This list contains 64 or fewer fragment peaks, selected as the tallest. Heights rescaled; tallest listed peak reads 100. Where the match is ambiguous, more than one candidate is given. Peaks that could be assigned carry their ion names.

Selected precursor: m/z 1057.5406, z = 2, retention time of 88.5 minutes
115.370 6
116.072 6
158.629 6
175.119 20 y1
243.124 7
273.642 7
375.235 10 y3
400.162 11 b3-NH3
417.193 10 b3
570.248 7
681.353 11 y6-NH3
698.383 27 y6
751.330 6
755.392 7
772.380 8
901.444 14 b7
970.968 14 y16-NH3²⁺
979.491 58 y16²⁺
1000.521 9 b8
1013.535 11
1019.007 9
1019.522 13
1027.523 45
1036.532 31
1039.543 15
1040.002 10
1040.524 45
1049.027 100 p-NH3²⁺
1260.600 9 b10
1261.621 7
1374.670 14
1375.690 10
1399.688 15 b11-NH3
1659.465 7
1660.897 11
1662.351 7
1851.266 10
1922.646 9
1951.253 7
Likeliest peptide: RMELLEEVMERPPESIR - secure
PTMs: none; Chemical formula: C89H152N26O29S2; Monoisotopic mass: 2113.0660 Da; Error: +0.3 ppm; Bond coverage: 8 of 16; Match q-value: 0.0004; Measured neutral mass: 2113.067 Da; Order taken from the database: M2-E3, L4-E7, M9-E10, P12-E14, S15-I16

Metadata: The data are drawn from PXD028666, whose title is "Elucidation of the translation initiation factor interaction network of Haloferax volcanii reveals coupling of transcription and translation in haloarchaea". The origin of the sample is Haloferax volcanii. Sample conditions: material: cytoplasmic extract, nickel affinity eluate; extract: His6-tag co-affinity isolation, tryptic digest. The digesting enzyme was trypsin. These are HCD spectra acquired on LTQ Orbitrap Velos.